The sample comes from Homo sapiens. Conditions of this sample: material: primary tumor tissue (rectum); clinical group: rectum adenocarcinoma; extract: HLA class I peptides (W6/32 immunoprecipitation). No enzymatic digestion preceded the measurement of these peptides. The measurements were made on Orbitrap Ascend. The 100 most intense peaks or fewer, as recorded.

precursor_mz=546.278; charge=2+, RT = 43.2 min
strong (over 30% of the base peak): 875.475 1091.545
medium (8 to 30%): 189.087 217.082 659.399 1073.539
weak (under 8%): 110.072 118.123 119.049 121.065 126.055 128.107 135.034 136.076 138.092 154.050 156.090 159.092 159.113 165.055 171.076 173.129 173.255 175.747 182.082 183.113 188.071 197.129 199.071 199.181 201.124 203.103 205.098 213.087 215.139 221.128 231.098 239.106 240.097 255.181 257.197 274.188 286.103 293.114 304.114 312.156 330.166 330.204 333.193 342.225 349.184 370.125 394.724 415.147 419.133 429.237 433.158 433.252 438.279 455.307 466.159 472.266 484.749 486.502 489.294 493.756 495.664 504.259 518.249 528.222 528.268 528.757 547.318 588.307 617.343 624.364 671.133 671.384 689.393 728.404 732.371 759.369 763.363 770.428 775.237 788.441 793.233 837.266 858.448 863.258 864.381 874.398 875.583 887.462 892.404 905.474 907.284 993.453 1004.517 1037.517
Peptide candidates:
#1 SESELGRKW (prob. 99%)
Elemental formula: C47H74N14O16
Share of listed intensity explained: 70%
Bonds covered: 7 of 8
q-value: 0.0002
Organism: Homo sapiens
Stretches of unproven order: L5-G6
Peak annotations:
- immonium W, 159.092
- a2, 189.087
- b2-H2O, 199.071
- y1, 205.098
- b2, 217.082
- b3-H2O, 286.103
- b3, 304.114
- internal SEL-H2O, 312.156
- internal SEL, 330.166
- y5^2, 330.204
- y2, 333.193
- internal GRK, 342.225
- y6^2, 394.724
- b4-H2O, 415.147
- y7-H2O^2, 429.237
- b4, 433.158
- internal LGRK, 455.307
- y3-NH3, 472.266
- y3, 489.294
- y8-H2O^2, 493.756
- y5, 659.399
- b7, 759.369
- y6-H2O, 770.428
- y6, 788.441
- y7-NH3, 858.448
- y7, 875.475
- b8, 887.462
- y8, 1004.517
- precursor, 1091.545